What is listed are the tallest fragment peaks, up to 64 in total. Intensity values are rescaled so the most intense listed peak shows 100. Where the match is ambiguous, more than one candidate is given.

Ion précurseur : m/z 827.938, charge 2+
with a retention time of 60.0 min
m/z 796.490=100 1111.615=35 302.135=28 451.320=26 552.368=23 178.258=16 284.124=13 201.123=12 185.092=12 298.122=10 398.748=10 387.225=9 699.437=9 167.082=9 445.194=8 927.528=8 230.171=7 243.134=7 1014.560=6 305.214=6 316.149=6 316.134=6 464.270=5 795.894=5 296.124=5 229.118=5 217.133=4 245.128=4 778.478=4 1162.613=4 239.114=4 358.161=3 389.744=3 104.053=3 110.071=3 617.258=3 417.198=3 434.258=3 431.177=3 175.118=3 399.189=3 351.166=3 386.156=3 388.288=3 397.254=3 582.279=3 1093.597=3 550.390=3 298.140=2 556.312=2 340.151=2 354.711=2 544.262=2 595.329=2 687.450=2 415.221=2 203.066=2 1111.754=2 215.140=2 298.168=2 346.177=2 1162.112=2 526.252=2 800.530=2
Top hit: VSDIEPSMPFTK(tmtpro), probability 0.99
Modified residues: a TMTpro tag on K12; Elemental formula: C68[13C]7H120N14[15N]2O23S; Cleavages seen: 9 of 11; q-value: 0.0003; Protein: Presequence protease, mitochondrial (Pitrm1, Q8K411); Protein's organism: Mus musculus; Observed mass: 1653.861 Da; Order taken from the database: V1-D3
Explained peaks:
* 104.05 = imm M
* 167.08 = internal-PS-H2O
* 185.09 = internal-PS
* 201.12 = internal-DI-CO
* 203.07 = internal-SD
* 215.14 = internal-IE-CO
* 217.13 = internal-PF-CO
* 229.12 = internal-DI
* 243.13 = internal-IE
* 245.13 = internal-PF
* 284.12 = b3-H2O
* 298.12 = internal-PSM-H2O
* 298.14 = internal-SDI-H2O
* 302.14 = b3
* 305.21 = whole tag
* 316.13 = internal-PSM
* 316.15 = internal-SDI
* 340.15 = internal-DIE-H2O
* 346.18 = internal-PFT
* 358.16 = internal-DIE
* 387.23 = a4
* 415.22 = b4
* 445.19 = internal-SDIE
* 451.32 = y1
* 526.25 = b5-H2O
* 544.26 = b5
* 552.37 = y2
* 556.31 = y7^2
* 699.44 = y3
* 778.48 = y4-H2O
* 796.49 = y4
* 927.53 = y5
* 1014.56 = y6
* 1093.60 = y7-H2O
* 1111.62 = y7

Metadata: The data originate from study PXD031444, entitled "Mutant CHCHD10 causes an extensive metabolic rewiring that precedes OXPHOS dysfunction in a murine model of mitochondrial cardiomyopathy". Organism of origin: Mus musculus. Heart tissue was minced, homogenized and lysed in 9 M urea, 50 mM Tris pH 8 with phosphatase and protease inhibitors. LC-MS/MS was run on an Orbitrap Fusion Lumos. Sample conditions: material: heart. For digestion, trypsin was used. For these measurements the instrument was Orbitrap Fusion Lumos and fragmentation was done by HCD.